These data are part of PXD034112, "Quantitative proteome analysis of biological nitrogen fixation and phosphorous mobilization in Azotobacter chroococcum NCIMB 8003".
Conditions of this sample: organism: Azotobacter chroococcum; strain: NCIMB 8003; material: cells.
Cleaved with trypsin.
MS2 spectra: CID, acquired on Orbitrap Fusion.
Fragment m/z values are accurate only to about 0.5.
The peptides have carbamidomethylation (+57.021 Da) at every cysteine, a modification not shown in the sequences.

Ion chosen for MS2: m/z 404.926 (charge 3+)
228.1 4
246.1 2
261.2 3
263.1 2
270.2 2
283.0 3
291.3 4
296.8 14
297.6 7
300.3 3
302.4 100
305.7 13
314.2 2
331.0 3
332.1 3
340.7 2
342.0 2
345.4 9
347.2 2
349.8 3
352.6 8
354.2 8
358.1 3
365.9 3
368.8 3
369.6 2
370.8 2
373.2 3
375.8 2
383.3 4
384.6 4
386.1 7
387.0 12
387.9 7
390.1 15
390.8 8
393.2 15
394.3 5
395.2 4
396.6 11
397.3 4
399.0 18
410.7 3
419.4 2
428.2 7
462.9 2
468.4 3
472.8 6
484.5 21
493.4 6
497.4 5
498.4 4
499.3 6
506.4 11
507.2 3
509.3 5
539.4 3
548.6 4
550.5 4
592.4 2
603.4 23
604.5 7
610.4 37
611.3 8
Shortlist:
* VKLPATPLFAR | 0.99
Mods: none; Chemical formula: C58H97N15O13; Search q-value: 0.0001
Peak labels: 296.8: b6-H2O++, 302.4: y5++, 305.7: b6++, 345.4: b7-H2O++, 393.2: y3+, 394.3: y3+ M+1, 399.0: parent-H2O+++, 484.5: b9++ or y9-H2O++, 506.4: y4+, 507.2: y4+ M+1, 509.3: b5+, 603.4: y5+, 604.5: y5+ M+1, 610.4: b6+, 611.3: b6+ M+1